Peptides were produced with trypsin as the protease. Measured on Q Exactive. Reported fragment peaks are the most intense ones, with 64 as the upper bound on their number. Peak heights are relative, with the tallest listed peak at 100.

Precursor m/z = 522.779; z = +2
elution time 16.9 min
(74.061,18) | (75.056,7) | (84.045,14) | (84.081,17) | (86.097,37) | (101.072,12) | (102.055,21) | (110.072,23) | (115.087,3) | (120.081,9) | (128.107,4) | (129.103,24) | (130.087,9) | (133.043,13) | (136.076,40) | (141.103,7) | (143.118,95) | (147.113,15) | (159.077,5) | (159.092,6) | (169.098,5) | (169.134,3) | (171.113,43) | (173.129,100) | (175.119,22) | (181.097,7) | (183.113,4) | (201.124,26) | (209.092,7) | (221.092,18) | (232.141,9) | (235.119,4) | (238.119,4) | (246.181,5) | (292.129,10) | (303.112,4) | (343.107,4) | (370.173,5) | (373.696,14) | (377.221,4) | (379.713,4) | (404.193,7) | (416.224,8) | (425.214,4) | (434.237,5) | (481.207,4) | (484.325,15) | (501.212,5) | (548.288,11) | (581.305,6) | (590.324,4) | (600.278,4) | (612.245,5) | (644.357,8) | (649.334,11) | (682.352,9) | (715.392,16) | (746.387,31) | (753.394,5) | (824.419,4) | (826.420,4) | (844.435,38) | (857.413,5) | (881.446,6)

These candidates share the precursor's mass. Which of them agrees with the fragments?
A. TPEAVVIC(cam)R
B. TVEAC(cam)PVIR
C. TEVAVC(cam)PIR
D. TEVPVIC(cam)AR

Choose B, TVEAC(cam)PVIR. b and y ions matched in the spectrum: 1 for A, 6 for B, 3 for C and 2 for D.

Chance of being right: 0.99
Fragment matches:
* 74.061 = a1
* 84.045 = E-H2O immonium
* 86.097 = L/I immonium
* 102.055 = E immonium
* 133.043 = C(cam) immonium
* 173.129 = a2
* 175.119 = y1
* 183.113 = b2-H2O
* 201.124 = b2
* 484.325 = y4
* 644.357 = y5
* 715.392 = y6
* 826.420 = y7-H2O
* 844.435 = y7